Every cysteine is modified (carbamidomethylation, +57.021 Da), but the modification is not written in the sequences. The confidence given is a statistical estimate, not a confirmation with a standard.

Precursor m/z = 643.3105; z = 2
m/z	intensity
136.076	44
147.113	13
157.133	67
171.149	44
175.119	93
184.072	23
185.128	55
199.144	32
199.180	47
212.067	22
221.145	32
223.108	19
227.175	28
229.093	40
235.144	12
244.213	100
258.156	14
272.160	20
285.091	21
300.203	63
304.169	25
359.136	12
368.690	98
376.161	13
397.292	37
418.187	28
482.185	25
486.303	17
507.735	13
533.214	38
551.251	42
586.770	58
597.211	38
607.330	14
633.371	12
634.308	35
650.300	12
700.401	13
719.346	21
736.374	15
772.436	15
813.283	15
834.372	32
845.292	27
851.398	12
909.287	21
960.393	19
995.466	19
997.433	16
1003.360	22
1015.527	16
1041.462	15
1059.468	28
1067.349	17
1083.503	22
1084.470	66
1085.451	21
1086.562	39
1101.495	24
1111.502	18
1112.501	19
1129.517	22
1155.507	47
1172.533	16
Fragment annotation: y1 +R = 175.119, y4 +FRE = 607.330, y5 +E = 736.374, y5²⁺ = 368.690, y6 +D = 851.398, y7²⁺ +Y = 507.735, y8 +S = 1101.495, y8²⁺ = 551.251, y9 +A = 1172.533, y9²⁺ = 586.770, b2 +IA = 185.128, b3 +S = 272.160, b9 = 1111.502, y5-NH3 = 719.346, y6-NH3 = 834.372, y7-NH3 = 997.433, y8-NH3 = 1084.470, y9-NH3 = 1155.507, a2 = 157.133, a9 = 1083.503, precursor-H2O²⁺ = 634.308, imm Y = 136.076, b9 13C = 1112.501
Call: IASYDEFRER
Posterior probability: 0.99
Modified residues: none
Molecular formula: C56H84N16O19
Calculated mass: 1284.6099 Da
Error: -2.7 ppm
Matched intensity: 44%
Cleavages seen: 7 of 9
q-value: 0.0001
Measured neutral mass: 1284.606 Da
Residues the ladder does not order: F7-E9

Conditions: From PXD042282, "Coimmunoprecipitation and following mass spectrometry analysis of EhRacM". Organism of origin: Entamoeba histolytica HM-1:IMSS. Sample conditions: strain: HM-1:IMSS; material: trophozoites; genotype: empty vector (pEhEx-HA mock); treatment: DSP crosslinking; medium: BIS medium; extract: anti-HA co-immunoprecipitation eluate. Cleavage enzyme: trypsin. The instrument in this experiment was Orbitrap Fusion Lumos.